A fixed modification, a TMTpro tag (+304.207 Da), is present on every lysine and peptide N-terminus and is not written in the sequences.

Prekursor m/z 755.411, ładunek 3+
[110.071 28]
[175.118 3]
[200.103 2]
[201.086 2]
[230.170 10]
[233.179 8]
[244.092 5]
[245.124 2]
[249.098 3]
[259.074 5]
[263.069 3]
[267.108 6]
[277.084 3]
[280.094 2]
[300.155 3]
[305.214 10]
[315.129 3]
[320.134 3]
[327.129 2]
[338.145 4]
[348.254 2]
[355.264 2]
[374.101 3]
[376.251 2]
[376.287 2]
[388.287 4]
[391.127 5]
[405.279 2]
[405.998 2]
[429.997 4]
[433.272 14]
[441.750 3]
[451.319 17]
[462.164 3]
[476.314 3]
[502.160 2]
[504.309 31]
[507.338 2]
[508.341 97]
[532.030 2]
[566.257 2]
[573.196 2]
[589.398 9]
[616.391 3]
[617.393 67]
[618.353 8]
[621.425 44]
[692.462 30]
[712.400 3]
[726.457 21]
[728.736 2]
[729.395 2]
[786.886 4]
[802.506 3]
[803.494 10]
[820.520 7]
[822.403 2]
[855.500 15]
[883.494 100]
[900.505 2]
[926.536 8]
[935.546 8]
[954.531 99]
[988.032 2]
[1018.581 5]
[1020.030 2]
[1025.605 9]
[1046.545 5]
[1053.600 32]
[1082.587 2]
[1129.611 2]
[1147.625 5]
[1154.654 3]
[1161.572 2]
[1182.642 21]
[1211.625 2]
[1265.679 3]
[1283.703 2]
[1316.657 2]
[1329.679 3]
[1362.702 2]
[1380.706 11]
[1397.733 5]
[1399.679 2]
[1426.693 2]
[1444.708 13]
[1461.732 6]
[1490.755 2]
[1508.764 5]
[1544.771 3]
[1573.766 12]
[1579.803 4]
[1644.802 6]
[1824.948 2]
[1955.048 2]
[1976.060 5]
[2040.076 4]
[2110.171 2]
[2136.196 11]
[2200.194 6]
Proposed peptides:
1. QALHEAVEM[Oxidation]DQAIGK - 99%
Modified residues: oxidation on M9
Share of listed intensity explained: 80%
Bonds covered: 13 of 14
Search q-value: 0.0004
Residues the ladder does not order: H4-E5
Annotated peaks: {"110.071": "imm(H)", "200.103": "int. QA", "201.086": "int. EA", "244.092": "int. DQ", "249.098": "int. HE-H2O", "259.074": "int. EM[Oxidation]-H2O", "263.069": "int. M[Oxidation]D", "267.108": "int. HE", "277.084": "int. EM[Oxidation]", "300.155": "int. EAV", "305.214": "whole tag", "315.129": "int. DQA", "320.134": "int. HEA-H2O", "338.145": "int. HEA", "391.127": "int. M[Oxidation]DQ", "405.279": "a1", "433.272": "b1", "451.319": "y1", "462.164": "int. M[Oxidation]DQA", "476.314": "a2", "504.309": "b2", "508.341": "y2", "589.398": "a3", "617.393": "b3", "621.425": "y3", "692.462": "y4", "786.886": "b11^2+", "803.494": "y5-NH3", "820.520": "y5", "822.403": "b12^2+", "855.500": "a5", "883.494": "b5", "926.536": "a6", "935.546": "y6", "954.531": "b6", "1018.581": "y7-CH4SO", "1025.605": "a7", "1053.600": "b7", "1082.587": "y7", "1147.625": "y8-CH4SO", "1154.654": "a8", "1182.642": "b8", "1211.625": "y8", "1265.679": "b9-CH4SO", "1329.679": "b9", "1380.706": "b10-CH4SO", "1426.693": "b10-H2O", "1444.708": "b10", "1508.764": "b11-CH4SO", "1579.803": "b12-CH4SO"}

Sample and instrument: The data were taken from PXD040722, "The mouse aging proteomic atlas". The sample is from Mus musculus. Conditions of this sample: strain: C57BL/6J; genotype: wild type; mixed in run: ages 6, 15, 24 and 30 months. Proteolytic enzyme: trypsin. What were the spectra measured on? Orbitrap Fusion Lumos.